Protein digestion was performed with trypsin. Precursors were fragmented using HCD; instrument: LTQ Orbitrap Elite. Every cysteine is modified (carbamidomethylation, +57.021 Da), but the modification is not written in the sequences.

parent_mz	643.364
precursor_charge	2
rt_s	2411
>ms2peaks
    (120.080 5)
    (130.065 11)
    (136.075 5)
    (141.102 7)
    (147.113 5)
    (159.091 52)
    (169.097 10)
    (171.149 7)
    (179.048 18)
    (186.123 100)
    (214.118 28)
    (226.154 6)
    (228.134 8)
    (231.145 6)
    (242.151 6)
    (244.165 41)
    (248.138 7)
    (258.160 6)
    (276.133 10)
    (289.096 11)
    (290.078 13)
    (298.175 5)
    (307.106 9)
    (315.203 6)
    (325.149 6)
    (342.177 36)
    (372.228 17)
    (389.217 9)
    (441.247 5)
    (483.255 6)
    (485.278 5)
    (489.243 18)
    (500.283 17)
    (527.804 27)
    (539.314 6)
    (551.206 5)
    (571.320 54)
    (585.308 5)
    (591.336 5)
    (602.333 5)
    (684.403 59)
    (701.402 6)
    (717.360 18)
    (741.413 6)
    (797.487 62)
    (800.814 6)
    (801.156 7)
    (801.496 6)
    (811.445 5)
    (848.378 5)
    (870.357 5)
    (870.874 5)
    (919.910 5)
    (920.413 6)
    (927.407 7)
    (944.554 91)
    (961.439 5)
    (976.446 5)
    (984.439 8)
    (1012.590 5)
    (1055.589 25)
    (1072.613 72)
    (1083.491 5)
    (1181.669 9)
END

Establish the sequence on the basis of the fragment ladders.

Converting the precursor at m/z 643.364 (2+) to neutral mass gives 1284.713 Da.

Reading the y ions from the C-terminus, with water plus a proton (19.018) as the start:
y1 147.113: +128.095 = K
y2 244.165: +97.052 = P
y3 315.203: +71.038 = A
y5 500.283: +185.080 = perhaps A + N, or G + Q (order unknown)
y6 571.320: +71.037 = A
y7 684.403: +113.083 = L/I
y8 797.487: +113.084 = L/I
y9 944.554: +147.067 = F
y10 1072.613: +128.059 = Q
The whole peptide (MH+) lies 213.11 above the last y ion, matching perhaps G + R, or N + V (order unknown)

b ions, from the N-terminus, starting at a proton (1.007):
b2 214.118: +213.111 = perhaps G + R, or N + V (order unknown)
b3 342.177: +128.059 = Q
b4 489.243: +147.066 = F
b5 602.333: +113.090 = L/I

Putting the steps together: <gap 213.111>QFLLA<gap 185.080>APK. This is not a full sequence. L = Leu or Ile.

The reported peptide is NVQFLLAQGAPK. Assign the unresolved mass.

213.111: NV, 213.111 by calculation
185.080: QG, 185.080 by calculation
Its calculated mass is 1284.719 Da, and the precursor gives 1284.713.

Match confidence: 99%
Fragment ions:
mz,ion
186.123,a2
944.554,y9
1072.613,y10
797.487,y8
684.403,y7
571.320,y6
244.165,y2
342.177,b3
214.118,b2
1055.589,y10-NH3
489.243,b4
500.283,y5
276.133,int(QF)
169.097,int(AP)
389.217,int(QFL)
228.134,int(VQ)
141.102,int(AP-CO)
248.138,int(QF-CO)
226.154,y2-H2O
325.149,b3-NH3
315.203,y3
483.255,y5-NH3
602.333,b5
120.080,imm. F
298.175,y3-NH3
585.308,b5-NH3
147.113,y1